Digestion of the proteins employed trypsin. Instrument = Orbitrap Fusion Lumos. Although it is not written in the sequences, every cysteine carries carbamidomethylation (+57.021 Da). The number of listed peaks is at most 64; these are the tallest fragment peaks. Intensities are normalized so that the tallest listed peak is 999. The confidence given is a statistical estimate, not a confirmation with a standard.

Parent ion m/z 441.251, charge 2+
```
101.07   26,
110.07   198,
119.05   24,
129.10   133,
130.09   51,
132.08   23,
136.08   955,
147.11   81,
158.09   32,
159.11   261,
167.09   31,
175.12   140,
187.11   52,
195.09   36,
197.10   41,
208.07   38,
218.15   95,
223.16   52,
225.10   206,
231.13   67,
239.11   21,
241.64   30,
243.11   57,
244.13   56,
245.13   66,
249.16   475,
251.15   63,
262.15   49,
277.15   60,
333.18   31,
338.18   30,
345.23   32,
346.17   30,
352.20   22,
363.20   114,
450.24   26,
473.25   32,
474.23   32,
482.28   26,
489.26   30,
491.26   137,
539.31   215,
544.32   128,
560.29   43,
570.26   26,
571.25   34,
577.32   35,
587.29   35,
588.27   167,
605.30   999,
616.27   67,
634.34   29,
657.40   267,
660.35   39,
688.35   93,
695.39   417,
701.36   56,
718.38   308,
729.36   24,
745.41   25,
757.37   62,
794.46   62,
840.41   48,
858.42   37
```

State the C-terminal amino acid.
Arginine (R)

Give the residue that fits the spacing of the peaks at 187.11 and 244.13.
The gap equals 57.02 and corresponds to glycine (G), which has a residue mass of 57.02.

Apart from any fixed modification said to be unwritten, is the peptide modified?
No, there is none to report.

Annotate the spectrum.
175.12 [y1 +R], 345.23 [y3 +VA], 482.28 [y4 +H], 241.64 [y4++], 539.31 [y5 +G], 695.39 [y7 +GV], 794.46 [y8 +V], 187.11 [b2 +SV], 244.13 [b3 +G], 158.09 [y1-NH3], 159.11 [a2], 110.07 [Imm-H]

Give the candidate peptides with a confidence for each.
1. SVGVGHVAR	secure, 99%

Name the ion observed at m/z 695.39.
Peak m/z 695.39 -> y7: the last 7 residues (GVGHVAR), charge 1+.